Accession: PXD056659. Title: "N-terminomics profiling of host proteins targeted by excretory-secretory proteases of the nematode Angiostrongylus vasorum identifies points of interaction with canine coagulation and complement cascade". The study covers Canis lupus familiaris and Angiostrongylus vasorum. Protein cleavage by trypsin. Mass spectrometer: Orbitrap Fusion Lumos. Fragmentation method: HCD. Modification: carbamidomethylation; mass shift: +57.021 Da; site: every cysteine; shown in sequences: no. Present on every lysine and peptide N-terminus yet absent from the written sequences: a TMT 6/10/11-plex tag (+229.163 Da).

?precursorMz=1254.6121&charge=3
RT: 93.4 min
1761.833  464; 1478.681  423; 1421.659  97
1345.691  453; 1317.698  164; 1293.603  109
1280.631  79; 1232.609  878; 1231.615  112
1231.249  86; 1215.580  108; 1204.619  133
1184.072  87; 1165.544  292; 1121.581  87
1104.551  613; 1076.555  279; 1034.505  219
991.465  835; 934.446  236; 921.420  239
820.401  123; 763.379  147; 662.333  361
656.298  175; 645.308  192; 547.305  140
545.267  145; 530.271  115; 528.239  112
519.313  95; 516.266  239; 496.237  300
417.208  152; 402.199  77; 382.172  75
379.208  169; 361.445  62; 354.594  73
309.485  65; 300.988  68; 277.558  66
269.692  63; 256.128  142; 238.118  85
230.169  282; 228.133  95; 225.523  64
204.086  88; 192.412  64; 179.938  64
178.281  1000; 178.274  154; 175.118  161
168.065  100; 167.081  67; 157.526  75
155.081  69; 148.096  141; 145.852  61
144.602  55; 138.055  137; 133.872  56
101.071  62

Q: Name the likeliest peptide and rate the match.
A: PGYDTGNGIQLPGTSGQQPSVGQQMIFEEHGFR
P(correct): 0.99

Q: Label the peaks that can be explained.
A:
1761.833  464 y15; 1478.681  423 y12; 1421.659  97 y11
1345.691  453 b11; 1317.698  164 a11; 1293.603  109 y10
1280.631  79 ?; 1232.609  878 b10; 1231.615  112 ?
1231.249  86 ?; 1215.580  108 b10-NH3; 1204.619  133 a10
1184.072  87 ?; 1165.544  292 y9; 1121.581  87 ?
1104.551  613 b9; 1076.555  279 a9; 1034.505  219 y8
991.465  835 b8; 934.446  236 b7; 921.420  239 y7
820.401  123 b6; 763.379  147 b5; 662.333  361 b4
656.298  175 ?; 645.308  192 y5; 547.305  140 b3
545.267  145 ?; 530.271  115 ?; 528.239  112 int PGTSGQ
519.313  95 a3; 516.266  239 y4; 496.237  300 ?
417.208  152 ?; 402.199  77 ?; 382.172  75 ?
379.208  169 y3; 361.445  62 ?; 354.594  73 ?
309.485  65 ?; 300.988  68 ?; 277.558  66 ?
269.692  63 ?; 256.128  142 int PGT; 238.118  85 int PGT-H2O
230.169  282 tag ion; 228.133  95 ?; 225.523  64 ?
204.086  88 ?; 192.412  64 ?; 179.938  64 ?
178.281  1000 ?; 178.274  154 ?; 175.118  161 y1
168.065  100 ?; 167.081  67 ?; 157.526  75 ?
155.081  69 int PG; 148.096  141 ?; 145.852  61 ?
144.602  55 ?; 138.055  137 ?; 133.872  56 ?
101.071  62 immonium Q